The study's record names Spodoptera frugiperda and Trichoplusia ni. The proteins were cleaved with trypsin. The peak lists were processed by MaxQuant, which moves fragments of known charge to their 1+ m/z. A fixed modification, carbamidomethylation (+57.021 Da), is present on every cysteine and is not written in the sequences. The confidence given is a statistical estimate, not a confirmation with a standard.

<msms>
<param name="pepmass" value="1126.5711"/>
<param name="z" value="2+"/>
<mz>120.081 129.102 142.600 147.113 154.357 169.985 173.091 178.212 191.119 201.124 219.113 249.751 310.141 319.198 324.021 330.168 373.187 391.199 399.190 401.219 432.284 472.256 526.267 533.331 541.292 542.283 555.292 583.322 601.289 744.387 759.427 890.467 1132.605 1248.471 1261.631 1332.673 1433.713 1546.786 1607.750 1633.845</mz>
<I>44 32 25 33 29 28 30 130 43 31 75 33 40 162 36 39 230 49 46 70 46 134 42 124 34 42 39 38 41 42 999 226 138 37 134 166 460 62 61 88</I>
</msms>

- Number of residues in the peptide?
  Residue count: 21.

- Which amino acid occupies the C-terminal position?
  Lysine [K].

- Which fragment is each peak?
  imm. F at 120.081, y(1)-H2O at 129.102, y(1) at 147.113, internal AT at 173.091, a(2) at 191.119, y(2)-NH3 at 201.124, b(2) at 219.113, y(3) at 319.198, internal TVE at 330.168, b(4)-H2O at 373.187, b(4) at 391.199, y(4) at 432.284, b(5)-H2O at 472.256, y(5) at 533.331, internal PETIT at 542.283, y(7) at 759.427, y(8) at 890.467, y(10) at 1132.605, y(11) at 1261.631, y(12) at 1332.673, y(13) at 1433.713, y(15) at 1633.845

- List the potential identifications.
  {"FAATVESITAEELMPETITAK": "secure, 99%"}

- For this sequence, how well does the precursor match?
  By calculation the m/z is 1126.5720, which means an error of -0.8 ppm.